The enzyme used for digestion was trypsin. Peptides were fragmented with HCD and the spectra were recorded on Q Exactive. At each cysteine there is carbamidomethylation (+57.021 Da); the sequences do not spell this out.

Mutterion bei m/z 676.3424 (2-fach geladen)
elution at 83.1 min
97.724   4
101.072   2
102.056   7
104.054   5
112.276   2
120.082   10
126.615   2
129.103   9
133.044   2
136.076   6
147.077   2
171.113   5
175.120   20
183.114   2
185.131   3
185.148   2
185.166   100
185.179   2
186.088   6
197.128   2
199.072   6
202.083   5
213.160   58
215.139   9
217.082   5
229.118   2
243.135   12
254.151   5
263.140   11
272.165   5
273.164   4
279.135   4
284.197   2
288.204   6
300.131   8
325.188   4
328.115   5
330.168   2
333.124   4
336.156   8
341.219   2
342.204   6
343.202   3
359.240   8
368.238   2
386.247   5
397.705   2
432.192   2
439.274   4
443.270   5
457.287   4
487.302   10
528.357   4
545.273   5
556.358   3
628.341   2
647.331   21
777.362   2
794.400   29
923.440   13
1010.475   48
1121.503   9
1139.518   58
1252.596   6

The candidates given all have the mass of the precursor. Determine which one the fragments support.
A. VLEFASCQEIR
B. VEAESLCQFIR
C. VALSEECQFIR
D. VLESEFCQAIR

It's D: VLESEFCQAIR.

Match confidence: 99%
Fragment ions: a2 at 185.166, y9 at 1139.518, b2 at 213.160, y8 at 1010.475, y6 at 794.400, y5 at 647.331, y1 at 175.120, y7 at 923.440, int(LE) at 243.135, Imm-F at 120.082, y4 at 487.302, y9-H2O at 1121.503, int(LE-CO) at 215.139, y3 at 359.240, Imm-E at 102.056, y10 at 1252.596, int(ES-H2O) at 199.072, y2 at 288.204, b3 at 342.204, int(ES) at 217.082, int(AI) at 185.131, Imm-Q at 101.072, y6++ at 397.705, Imm-C(cam) at 133.044, int(LES) at 330.168